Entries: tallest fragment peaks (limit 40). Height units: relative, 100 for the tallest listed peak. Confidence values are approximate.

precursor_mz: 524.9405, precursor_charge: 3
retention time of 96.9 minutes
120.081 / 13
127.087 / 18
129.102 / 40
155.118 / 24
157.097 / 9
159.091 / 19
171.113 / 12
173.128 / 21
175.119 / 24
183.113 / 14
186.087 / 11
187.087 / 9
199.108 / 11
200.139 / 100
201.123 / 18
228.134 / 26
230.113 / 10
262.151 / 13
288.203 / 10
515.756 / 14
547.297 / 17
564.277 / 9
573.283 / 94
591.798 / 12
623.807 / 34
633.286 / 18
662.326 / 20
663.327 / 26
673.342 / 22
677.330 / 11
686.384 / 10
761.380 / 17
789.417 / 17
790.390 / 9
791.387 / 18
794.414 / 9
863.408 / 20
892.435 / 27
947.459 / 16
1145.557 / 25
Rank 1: (cam)-AVVTPTWKEEAER
Estimated confidence: low, 60%
Other contenders: something unlisted - low, 40%
Fragment ions:
y1 175.119
y5 633.286
y6 761.380
y7 947.459
y9 1145.557
y9(2+) 573.283
y10(2+) 623.807
y11(2+) 673.342
b2 228.134
y8-18(2+) 515.756
y9-18(2+) 564.277
b7-18 794.414
a2 200.139
int. TP-28 171.113
int. VT-28 173.128
int. VT-18 183.113
int. TP 199.108
int. VT 201.123
immonium W 159.091

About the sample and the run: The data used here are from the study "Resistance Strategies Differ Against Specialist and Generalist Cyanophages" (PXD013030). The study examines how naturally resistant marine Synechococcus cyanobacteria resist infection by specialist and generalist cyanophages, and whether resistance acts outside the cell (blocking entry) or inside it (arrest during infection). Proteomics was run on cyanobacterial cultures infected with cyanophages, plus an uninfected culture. Sample conditions: organism: Synechococcus; treatment: cyanophage infection. The protein sample was treated with trypsin for digestion. Spectra were acquired by HCD fragmentation; the instrument was Q Exactive.